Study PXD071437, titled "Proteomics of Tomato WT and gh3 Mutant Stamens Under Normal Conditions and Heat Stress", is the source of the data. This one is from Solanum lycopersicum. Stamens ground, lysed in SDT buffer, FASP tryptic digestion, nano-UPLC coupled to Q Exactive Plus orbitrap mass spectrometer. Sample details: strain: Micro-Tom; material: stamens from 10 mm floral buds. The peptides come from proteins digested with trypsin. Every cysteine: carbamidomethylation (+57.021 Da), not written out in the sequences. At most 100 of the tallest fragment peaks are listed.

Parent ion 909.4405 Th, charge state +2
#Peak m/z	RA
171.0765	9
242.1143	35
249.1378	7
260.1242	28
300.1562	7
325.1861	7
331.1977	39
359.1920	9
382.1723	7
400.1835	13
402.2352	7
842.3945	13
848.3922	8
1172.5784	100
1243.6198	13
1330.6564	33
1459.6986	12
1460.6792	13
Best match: STAVESAPVQSTEEAPSK (0.90)
Modified residues: none | Monoisotopic mass: 1816.8691 Da | Intensity explained: 85% | Bonds covered: 8 of 17 | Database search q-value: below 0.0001 | Species: Solanum lycopersicum
What each peak is:
331.1977: y3+
402.2352: y4+
848.3922: y8+
1172.5784: y11+
1243.6198: y12+
1330.6564: y13+
1459.6986: y14+
260.1242: b3+
359.1920: b4+
171.0765: b2-H2O+
242.1143: b3-H2O+
300.1562: AVE internal
325.1861: PVQ internal